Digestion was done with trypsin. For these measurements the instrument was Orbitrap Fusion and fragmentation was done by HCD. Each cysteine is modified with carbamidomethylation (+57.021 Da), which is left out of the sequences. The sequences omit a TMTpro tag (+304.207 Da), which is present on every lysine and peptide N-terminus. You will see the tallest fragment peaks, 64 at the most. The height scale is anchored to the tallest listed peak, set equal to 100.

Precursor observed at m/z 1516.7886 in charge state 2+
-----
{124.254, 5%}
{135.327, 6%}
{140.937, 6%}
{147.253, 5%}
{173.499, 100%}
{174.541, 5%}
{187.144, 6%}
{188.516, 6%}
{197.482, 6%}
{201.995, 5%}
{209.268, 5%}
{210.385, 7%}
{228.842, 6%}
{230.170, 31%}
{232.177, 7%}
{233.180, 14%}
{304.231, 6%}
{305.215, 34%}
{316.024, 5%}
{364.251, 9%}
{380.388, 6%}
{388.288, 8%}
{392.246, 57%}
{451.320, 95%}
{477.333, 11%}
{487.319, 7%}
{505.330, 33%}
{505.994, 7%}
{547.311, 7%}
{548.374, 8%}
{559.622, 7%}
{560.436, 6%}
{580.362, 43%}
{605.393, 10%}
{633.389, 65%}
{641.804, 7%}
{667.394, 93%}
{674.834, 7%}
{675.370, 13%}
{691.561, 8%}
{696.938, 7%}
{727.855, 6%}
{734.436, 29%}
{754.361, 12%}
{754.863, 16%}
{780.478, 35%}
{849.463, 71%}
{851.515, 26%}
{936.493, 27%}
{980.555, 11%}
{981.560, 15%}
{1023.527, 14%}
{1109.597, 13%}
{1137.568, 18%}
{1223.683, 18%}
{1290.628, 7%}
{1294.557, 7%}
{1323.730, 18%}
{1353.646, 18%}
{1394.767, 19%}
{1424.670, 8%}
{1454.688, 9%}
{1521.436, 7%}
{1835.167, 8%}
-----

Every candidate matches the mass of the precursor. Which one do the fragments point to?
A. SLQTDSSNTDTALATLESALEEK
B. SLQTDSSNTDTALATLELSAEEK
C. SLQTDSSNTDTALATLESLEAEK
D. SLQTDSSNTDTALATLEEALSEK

Option D, SLQTDSSNTDTALATLEEALSEK.

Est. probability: 99%
Peak labels: 451.320 (y1) | 580.362 (y2) | 667.394 (y3) | 780.478 (y4) | 851.515 (y5) | 980.555 (y6) | 1109.597 (y7) | 1323.730 (y9) | 1394.767 (y10) | 392.246 (b1) | 505.330 (b2) | 633.389 (b3) | 734.436 (b4) | 849.463 (b5) | 936.493 (b6) | 1023.527 (b7) | 1137.568 (b8) | 1353.646 (b10) | 1454.688 (b11) | 487.319 (b2-H2O) | 364.251 (a1) | 477.333 (a2) | 605.393 (a3) | 305.215 (whole tag)